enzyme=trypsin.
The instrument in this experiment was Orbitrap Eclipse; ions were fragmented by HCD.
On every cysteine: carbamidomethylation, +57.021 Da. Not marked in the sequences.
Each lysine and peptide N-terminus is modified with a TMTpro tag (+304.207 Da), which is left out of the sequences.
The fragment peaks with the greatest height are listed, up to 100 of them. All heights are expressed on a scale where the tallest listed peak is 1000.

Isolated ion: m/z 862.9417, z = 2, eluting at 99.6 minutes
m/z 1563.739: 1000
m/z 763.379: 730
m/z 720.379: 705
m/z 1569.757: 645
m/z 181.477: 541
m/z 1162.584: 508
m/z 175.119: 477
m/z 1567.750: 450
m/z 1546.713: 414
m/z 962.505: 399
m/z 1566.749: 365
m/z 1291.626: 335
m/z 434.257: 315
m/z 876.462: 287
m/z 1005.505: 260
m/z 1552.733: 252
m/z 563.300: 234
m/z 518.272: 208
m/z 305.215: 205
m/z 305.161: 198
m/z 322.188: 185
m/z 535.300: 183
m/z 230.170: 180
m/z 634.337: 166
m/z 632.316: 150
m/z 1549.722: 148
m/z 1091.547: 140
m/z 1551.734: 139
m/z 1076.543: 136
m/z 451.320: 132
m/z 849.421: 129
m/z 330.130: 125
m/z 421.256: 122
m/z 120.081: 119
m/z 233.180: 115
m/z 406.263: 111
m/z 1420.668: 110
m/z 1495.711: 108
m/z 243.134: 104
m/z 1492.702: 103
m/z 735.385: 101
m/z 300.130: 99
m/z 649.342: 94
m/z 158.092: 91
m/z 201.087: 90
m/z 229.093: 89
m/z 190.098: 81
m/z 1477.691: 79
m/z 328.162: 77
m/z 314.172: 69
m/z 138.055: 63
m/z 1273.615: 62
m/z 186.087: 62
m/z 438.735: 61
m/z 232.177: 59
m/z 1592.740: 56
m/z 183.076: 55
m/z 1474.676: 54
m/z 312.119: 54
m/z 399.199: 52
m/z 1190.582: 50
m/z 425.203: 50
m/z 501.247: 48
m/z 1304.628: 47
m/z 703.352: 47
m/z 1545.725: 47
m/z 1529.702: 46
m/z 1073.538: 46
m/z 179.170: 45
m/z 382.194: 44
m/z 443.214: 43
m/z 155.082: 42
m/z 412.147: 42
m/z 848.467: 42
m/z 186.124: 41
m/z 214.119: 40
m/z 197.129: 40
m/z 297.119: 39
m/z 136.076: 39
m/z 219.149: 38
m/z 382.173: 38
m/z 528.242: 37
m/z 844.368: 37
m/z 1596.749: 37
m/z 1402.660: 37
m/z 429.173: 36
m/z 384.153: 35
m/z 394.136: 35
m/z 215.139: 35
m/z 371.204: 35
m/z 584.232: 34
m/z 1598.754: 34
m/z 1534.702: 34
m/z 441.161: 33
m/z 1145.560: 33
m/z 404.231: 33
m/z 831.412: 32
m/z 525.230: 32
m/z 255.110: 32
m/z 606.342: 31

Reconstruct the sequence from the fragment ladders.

The 2+ precursor at m/z 862.9417 corresponds to a neutral mass of 1723.869 Da.

From the C-terminus, the y series, with water plus one proton (19.018) as its origin:
y1 175.119: +156.101 = R
y2 322.188: +147.069 = F
y3 421.256: +99.068 = V
y4 535.300: +114.044 = N
y5 649.342: +114.042 = N
y6 720.379: +71.037 = A
y7 849.421: +129.042 = E
y8 962.505: +113.084 = L/I
y9 1091.547: +129.042 = E
y10 1162.584: +71.037 = A
y11 1291.626: +129.042 = E
How far from the last y ion to MH+? 433.25 = E with the terminal +304.21

b series from the N-terminal end, starting value H+ (1.007):
b1 434.257: +433.250 = E with the terminal +304.21
b2 563.300: +129.043 = E
b3 634.337: +71.037 = A
b4 763.379: +129.042 = E
b5 876.462: +113.083 = L/I
b6 1005.505: +129.043 = E
b7 1076.543: +71.038 = A
b8 1190.582: +114.039 = N
b9 1304.628: +114.046 = N
Remaining mass between the last b ion and MH+ - H2O: 402.24 = an open gap

matched_peptide = EEAELEANNVFR; calculated_mass = 1723.870 Da. The ladders do not distinguish L from I.

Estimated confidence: 99%
Peak assignments: 120.081 -> immonium F; 158.092 -> y1-NH3; 175.119 -> y1; 183.076 -> internal-EA-H2O; 186.087 -> internal-AN; 186.124 -> internal-NV-CO; 201.087 -> internal-EA; 214.119 -> internal-NV; 215.139 -> internal-EL-CO; 229.093 -> internal-NN; 243.134 -> internal-EL; 300.130 -> internal-ANN; 305.161 -> y2-NH3; 305.215 -> whole tag; 312.119 -> internal-EAE-H2O; 314.172 -> internal-AEL; 322.188 -> y2; 328.162 -> internal-NNV; 330.130 -> internal-EAE; 399.199 -> internal-ANNV; 404.231 -> y3-NH3; 406.263 -> a1; 421.256 -> y3; 429.173 -> internal-EANN; 434.257 -> b1; 443.214 -> internal-EAEL; 518.272 -> y4-NH3; 535.300 -> y4; 563.300 -> b2; 606.342 -> a3; 632.316 -> y5-NH3; 634.337 -> b3; 649.342 -> y5; 703.352 -> y6-NH3; 720.379 -> y6; 735.385 -> a4; 763.379 -> b4; 831.412 -> y7-H2O; 848.467 -> a5; 849.421 -> y7; 876.462 -> b5; 962.505 -> y8; 1005.505 -> b6; 1073.538 -> y9-H2O; 1076.543 -> b7; 1091.547 -> y9; 1145.560 -> y10-NH3; 1162.584 -> y10; 1190.582 -> b8; 1273.615 -> y11-H2O; 1291.626 -> y11; 1304.628 -> b9